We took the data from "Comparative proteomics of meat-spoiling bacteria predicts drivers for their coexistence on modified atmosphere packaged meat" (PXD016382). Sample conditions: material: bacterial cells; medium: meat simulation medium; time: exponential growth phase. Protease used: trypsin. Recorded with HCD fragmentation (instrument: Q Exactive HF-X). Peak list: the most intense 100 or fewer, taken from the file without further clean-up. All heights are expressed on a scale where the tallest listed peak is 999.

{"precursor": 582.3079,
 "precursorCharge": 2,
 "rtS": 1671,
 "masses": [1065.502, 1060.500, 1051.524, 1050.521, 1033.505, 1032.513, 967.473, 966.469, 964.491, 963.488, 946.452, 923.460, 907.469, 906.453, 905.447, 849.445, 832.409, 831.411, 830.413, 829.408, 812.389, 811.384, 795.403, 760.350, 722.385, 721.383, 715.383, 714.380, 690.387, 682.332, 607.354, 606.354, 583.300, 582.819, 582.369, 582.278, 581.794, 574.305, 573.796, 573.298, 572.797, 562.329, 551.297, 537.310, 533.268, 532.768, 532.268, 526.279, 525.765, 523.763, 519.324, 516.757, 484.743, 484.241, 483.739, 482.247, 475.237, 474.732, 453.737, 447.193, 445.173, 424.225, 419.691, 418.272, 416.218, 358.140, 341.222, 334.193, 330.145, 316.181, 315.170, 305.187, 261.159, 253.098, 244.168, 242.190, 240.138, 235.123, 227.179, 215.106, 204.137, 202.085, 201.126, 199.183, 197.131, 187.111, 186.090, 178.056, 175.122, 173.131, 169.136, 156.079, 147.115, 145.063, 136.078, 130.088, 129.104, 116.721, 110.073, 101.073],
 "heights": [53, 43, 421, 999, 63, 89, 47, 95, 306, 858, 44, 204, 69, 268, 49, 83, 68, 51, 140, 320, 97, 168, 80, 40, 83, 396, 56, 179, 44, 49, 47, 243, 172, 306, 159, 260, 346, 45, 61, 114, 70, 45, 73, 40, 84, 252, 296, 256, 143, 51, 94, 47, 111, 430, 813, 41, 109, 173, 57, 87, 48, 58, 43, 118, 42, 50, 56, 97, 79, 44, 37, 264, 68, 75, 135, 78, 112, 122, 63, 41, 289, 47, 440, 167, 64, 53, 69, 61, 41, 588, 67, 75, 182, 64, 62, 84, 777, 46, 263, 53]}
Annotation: 101.073 -> immonium Q; 129.104 -> y1-H2O; 130.088 -> y1-NH3; 145.063 -> int SG; 147.115 -> y1; 173.131 -> a2; 186.090 -> int GQ; 187.111 -> y2-NH3; 201.126 -> b2; 202.085 -> int SGG; 204.137 -> y2; 240.138 -> b3-H2O; 305.187 -> y3; 315.170 -> b4; 330.145 -> int SGGQ; 358.140 -> int GGQD; 416.218 -> y8-H2O++; 418.272 -> y4; 453.737 -> y9++; 482.247 -> y10++; 516.757 -> y11-H2O++; 519.324 -> y5; 525.765 -> y11++; 573.298 -> p-H2O++; 573.796 -> p-H2O++ isotope; 606.354 -> y6; 607.354 -> y6 isotope; 721.383 -> y7; 722.385 -> y7 isotope; 832.409 -> y8-NH3; 849.445 -> y8; 946.452 -> y10-NH3; 963.488 -> y10; 964.491 -> y10 isotope; 1032.513 -> y11-H2O; 1050.521 -> y11; 1051.524 -> y11 isotope
Match: ISGGQDSTLTGK (99%)
Mods: none
Formula: C47H82N14O20
Calculated mass: 1162.5830 Da
Mass error: +15.7 ppm
Share of listed intensity explained: 48%
Specificity: one end was not made by the enzyme